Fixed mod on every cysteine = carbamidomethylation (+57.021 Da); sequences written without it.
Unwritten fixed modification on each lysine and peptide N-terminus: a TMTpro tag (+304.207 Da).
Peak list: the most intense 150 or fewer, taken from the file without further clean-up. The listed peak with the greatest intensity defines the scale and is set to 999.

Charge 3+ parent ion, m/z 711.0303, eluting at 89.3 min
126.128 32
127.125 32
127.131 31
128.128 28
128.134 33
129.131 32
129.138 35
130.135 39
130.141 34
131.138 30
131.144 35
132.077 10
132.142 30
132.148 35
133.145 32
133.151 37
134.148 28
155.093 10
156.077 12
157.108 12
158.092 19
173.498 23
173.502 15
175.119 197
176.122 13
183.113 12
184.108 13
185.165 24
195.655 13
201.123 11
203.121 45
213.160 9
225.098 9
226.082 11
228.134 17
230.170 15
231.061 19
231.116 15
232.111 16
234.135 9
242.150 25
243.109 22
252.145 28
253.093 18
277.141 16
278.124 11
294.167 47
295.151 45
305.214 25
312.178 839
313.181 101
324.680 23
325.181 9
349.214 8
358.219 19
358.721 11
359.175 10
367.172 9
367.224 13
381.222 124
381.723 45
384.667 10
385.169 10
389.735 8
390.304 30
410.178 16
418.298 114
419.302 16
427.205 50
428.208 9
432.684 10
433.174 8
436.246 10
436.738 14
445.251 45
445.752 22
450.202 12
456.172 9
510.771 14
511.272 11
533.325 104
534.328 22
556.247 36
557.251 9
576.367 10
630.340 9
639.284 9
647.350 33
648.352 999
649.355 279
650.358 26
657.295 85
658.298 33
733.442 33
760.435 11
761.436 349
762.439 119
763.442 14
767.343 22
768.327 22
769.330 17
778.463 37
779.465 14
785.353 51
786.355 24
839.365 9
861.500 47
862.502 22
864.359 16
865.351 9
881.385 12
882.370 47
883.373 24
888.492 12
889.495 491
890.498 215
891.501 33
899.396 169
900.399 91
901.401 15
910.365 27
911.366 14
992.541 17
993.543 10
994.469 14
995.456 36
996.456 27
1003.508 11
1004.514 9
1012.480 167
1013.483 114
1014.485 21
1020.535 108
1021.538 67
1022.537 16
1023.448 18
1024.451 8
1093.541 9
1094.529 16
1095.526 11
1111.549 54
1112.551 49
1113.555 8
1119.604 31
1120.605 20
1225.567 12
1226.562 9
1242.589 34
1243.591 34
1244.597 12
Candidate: IDDLQMVLNQTEDHR, probability 0.99
Elemental formula: C83[13C]7H148N24[15N]2O31S
Error: -0.4 ppm
Cleavages seen: 14 of 14
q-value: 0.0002
Protein match: V-type proton ATPase 116 kDa subunit a 1 (Atp6v0a1, P25286)
Position in protein: 265-279
Observed mass: 2130.069 Da
Residues whose order the peaks leave open: none
Peaks accounted for: 175.119 y1, 312.178 y2, 427.205 y3, 556.247 y4, 657.295 y5, 785.353 y6, 899.396 y7, 450.202 y7²⁺, 1012.480 y8, 1111.549 y9, 1242.589 y10, 418.298 b1, 533.325 b2, 648.352 b3, 761.436 b4, 889.495 b5, 1020.535 b6, 1119.604 b7, 157.108 y1-H2O, 158.092 y1-NH3, 294.167 y2-H2O, 295.151 y2-NH3, 410.178 y3-NH3, 639.284 y5-H2O, 767.343 y6-H2O, 768.327 y6-NH3, 384.667 y6-NH3²⁺, 881.385 y7-H2O, 882.370 y7-NH3, 994.469 y8-H2O, 995.456 y8-NH3, 1093.541 y9-H2O, 1094.529 y9-NH3, 1225.567 y10-NH3, 630.340 b3-H2O, 1003.508 b6-NH3, 390.304 a1, 733.442 a4, 861.500 a5, 992.541 a6, 185.165 internal-VL-CO, 203.121 internal-MV-CO, 213.160 internal-VL, 225.098 internal-DH-CO, 228.134 internal-LN, 231.061 internal-DD, 231.116 internal-MV, 242.150 internal-LQ, 243.109 internal-NQ, 253.093 internal-DH, 359.175 internal-QMV, 305.214 whole tag, 126.128 tag reporter, 127.125 tag reporter, 127.131 tag reporter, 128.128 tag reporter, 128.134 tag reporter, 129.131 tag reporter, 129.138 tag reporter, 130.135 tag reporter, 130.141 tag reporter, 131.138 tag reporter, 131.144 tag reporter, 132.142 tag reporter, 132.148 tag reporter, 133.145 tag reporter, 133.151 tag reporter, 134.148 tag reporter, 176.122 y1 M+1, 313.181 y2 M+1, 385.169 y6-NH3²⁺ M+1, 419.302 b1 M+1, 428.208 y3 M+1, 534.328 b2 M+1, 557.251 y4 M+1, 649.355 b3 M+1, 650.358 b3 M+2, 658.298 y5 M+1, 762.439 b4 M+1, 763.442 b4 M+2, 769.330 y6-NH3 M+1, 786.355 y6 M+1, 862.502 a5 M+1, 883.373 y7-NH3 M+1, 890.498 b5 M+1, 891.501 b5 M+2, 900.399 y7 M+1, 901.401 y7 M+2, 993.543 a6 M+1, 996.456 y8-NH3 M+1, 1004.514 b6-NH3 M+1, 1013.483 y8 M+1, 1014.485 y8 M+2, 1021.538 b6 M+1, 1022.537 b6 M+2, 1095.526 y9-NH3 M+1, 1112.551 y9 M+1, 1113.555 y9 M+2, 1120.605 b7 M+1, 1226.562 y10-NH3 M+1, 1243.591 y10 M+1, 1244.597 y10 M+2

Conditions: Sample origin: Rattus norvegicus. Experimental condition: material: whole brain. The protease used was trypsin. Fragment spectra were generated by HCD and measured on Orbitrap Fusion.